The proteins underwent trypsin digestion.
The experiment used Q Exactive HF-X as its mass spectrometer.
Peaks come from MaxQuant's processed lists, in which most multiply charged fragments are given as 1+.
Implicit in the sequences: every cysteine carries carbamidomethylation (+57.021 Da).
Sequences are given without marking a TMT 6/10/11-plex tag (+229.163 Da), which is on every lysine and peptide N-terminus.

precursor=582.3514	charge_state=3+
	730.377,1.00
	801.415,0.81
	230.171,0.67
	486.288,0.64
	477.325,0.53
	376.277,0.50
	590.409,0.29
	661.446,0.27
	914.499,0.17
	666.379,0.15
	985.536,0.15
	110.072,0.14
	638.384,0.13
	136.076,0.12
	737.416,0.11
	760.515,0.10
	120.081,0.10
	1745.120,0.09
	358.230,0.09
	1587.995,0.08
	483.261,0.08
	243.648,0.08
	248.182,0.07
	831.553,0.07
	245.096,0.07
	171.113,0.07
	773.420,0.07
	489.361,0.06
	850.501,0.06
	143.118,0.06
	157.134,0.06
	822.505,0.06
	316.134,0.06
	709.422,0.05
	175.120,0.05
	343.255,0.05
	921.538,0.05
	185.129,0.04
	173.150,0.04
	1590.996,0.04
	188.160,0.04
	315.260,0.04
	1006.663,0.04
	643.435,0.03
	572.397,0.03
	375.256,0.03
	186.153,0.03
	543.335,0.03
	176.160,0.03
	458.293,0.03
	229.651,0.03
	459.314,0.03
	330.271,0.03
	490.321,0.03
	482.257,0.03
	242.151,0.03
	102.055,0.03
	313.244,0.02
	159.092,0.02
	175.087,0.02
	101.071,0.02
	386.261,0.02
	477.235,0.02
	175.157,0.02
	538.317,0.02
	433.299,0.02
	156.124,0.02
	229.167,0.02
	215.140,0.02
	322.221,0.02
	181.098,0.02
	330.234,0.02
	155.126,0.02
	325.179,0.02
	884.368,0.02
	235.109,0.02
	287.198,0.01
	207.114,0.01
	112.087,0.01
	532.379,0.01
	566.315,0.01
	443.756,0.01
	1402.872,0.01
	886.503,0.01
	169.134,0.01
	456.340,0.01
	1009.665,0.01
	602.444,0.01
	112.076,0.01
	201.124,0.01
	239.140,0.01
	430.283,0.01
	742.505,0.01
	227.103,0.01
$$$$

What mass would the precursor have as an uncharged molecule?
1744.032 Da, found by subtracting 1.00728 from the m/z and multiplying the difference by 3.

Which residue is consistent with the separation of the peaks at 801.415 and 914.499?
The match is leucine or isoleucine (L/I): gap 113.084, residue mass 113.084.

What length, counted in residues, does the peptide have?
12 residues in total.

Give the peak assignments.
y1 +K = 376.277; y2 +T = 477.325; y3 +L = 590.409; y4 +A = 661.446; y5 +V = 760.515; y6 +A = 831.553; b1 +Q = 358.230; b2 +Q = 486.288; b4 +PM[Oxidation] = 730.377; b5 +A = 801.415; b6 +L = 914.499; b7 +A = 985.536; y2-H2O = 459.314; y3-H2O = 572.397; y3-NH3++ = 287.198; y4-H2O = 643.435; y4-H2O++ = 322.221; y5-H2O = 742.505; b3-NH3 = 566.315; b4-CH4SO = 666.379; b5-CH4SO = 737.416; b6-CH4SO = 850.501; b7-CH4SO = 921.538; a1 = 330.234; a2 = 458.293; a5 = 773.420; a6 = 886.503; int. AV-CO = 143.118; int. AL-CO = 157.134; int. AV = 171.113; int. AL = 185.129; int. LT = 215.140; int. AVA = 242.151; int. PM[Oxidation] = 245.096; int. PM[Oxidation]A = 316.134; Imm-Q = 101.071; whole tag = 230.171

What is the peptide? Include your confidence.
QQPM[Oxidation]ALAVALTK - firm, 99%